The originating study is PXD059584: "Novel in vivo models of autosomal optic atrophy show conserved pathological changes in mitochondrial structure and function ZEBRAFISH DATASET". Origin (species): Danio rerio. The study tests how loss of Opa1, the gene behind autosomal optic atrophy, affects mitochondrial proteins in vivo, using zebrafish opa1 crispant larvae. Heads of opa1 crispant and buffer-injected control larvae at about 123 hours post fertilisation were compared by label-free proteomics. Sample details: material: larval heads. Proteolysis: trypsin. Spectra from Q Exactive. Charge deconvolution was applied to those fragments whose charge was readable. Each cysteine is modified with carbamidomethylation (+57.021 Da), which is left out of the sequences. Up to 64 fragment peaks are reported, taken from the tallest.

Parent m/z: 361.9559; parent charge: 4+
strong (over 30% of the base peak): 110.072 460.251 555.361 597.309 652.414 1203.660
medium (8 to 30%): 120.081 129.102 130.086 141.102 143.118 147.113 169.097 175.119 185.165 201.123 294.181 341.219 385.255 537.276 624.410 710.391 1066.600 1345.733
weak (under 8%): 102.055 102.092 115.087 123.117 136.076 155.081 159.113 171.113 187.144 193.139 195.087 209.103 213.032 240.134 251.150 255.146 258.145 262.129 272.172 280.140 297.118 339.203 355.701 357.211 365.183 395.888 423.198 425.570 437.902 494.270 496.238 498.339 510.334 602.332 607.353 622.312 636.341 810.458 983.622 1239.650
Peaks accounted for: 175.119 is y1 +R, 460.251 is y4 +GLD, 597.309 is y5 +H, 710.391 is y6 +L, 355.701 is y6++, 1066.600 is y10, 1203.660 is y11 +H, 602.332 is y11++, 425.570 is y12+++ +A, 1345.733 is y13 +A, 171.113 is b2 +VA, 537.276 is b6, 636.341 is b7 +V, 143.118 is a2, 195.087 is int. HG, 201.123 is int. TV, 209.103 is int. AH, 240.134 is int. GTV-H2O, 251.150 is int. LH, 258.145 is int. GTV, 280.140 is int. AAH, 357.211 is int. GTVV, 423.198 is int. HGLD, 110.072 is Imm-H
Proposed sequence: VAAHGTVVLHGLDR
Certainty: confident, 99%
Precursor mass error: -0.1 ppm
Intensity explained: 52%
Backbone bonds with an ion: 10 of 13
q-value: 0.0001
Species: Danio rerio